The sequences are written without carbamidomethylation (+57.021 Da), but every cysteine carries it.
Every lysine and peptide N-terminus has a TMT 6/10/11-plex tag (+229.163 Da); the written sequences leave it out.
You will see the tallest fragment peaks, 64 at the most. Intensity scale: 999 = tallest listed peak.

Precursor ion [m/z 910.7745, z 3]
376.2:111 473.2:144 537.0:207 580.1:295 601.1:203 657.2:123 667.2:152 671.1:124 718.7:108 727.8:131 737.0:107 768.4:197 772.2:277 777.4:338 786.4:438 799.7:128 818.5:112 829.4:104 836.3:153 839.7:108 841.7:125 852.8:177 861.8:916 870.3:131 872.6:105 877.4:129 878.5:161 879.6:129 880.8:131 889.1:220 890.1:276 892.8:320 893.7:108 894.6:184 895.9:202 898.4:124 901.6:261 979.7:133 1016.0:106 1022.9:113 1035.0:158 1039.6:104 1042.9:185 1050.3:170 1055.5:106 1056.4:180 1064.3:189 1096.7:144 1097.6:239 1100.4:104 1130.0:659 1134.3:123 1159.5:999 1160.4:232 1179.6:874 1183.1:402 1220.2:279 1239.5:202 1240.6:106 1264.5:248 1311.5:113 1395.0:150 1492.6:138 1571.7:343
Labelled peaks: 376.2 -> y1, 786.4 -> b6, 1100.4 -> b9, 892.8 -> b16^2, 772.2 -> y6-NH3, 1183.1 -> y23-H2O^2, 601.1 -> b4 or y4, 1064.3 -> y20^2 or b20^2
Peptide matches:
1) DGQAGQQGEQGDDGDPGPMGPAGK picked at isotope +3 - 25%
2) PYQCQYCEYRSADSSNLK picked at isotope +3 - 10%
The fragments do not clearly separate these candidates.

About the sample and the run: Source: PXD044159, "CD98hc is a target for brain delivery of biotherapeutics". This sample is of Homo sapiens origin. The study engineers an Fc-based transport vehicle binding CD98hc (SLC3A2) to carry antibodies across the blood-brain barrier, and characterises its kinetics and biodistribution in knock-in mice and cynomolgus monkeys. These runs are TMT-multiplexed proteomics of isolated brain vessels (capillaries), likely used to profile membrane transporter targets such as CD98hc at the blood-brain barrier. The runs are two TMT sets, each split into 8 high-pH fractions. Proteolysis: trypsin. Data were collected with CID fragmentation on Orbitrap Fusion. Low-resolution MS/MS; allow 0.5 m/z on fragment masses.